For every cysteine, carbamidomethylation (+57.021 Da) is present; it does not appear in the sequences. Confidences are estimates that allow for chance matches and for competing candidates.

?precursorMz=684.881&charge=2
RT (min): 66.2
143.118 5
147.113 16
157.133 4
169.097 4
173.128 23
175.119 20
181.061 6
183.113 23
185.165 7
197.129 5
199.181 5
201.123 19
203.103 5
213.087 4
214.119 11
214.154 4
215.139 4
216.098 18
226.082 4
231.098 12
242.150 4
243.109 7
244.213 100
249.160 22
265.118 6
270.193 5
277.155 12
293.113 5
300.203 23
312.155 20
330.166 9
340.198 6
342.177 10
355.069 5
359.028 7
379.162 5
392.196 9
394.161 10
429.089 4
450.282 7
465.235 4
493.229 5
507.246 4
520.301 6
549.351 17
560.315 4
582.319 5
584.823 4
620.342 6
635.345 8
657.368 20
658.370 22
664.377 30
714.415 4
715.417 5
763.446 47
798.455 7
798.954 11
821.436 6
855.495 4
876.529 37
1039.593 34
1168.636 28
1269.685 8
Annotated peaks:
175.12 y1
450.28 y3
549.35 y4
664.38 y5
763.45 y6
876.53 y7
1039.59 y8
520.30 y8++
1168.64 y9
584.82 y9++
1269.69 y10
635.35 y10++
201.12 b2
330.17 b3
493.23 b4
183.11 b2-H2O
312.16 b3-H2O
173.13 a2
465.24 a4
203.10 int. TE-CO
213.09 int. TE-H2O
231.10 int. TE
249.16 int. YL-CO
265.12 int. EY-CO
277.16 int. YL
293.11 int. EY
394.16 int. TEY
507.25 int. TEYL
Potential peptides:
1. VTEYLVDVFKR: firm, 99%
Modified residues: none | Formula: C64H101N15O18 | Calculated mass: 1367.7449 Da | Matched intensity: 53% | Bond coverage: 9 of 10 | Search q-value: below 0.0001 | Source protein: Endoplasmic reticulum chaperone BIP (EHI_199590, C4M770) | Species: Entamoeba histolytica | Residues whose order the peaks leave open: F9-K10

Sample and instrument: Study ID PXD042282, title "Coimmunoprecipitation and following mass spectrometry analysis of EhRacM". The sample material stems from Entamoeba histolytica HM-1:IMSS. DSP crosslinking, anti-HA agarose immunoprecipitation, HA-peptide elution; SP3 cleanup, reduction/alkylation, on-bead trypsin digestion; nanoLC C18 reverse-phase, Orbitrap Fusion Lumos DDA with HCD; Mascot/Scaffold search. Recorded for this sample: strain: HM-1:IMSS; material: trophozoites; genotype: empty vector (pEhEx-HA mock); treatment: DSP crosslinking; medium: BIS medium; extract: anti-HA co-immunoprecipitation eluate. For digestion, trypsin was used. Instrument for these spectra: Orbitrap Fusion Lumos.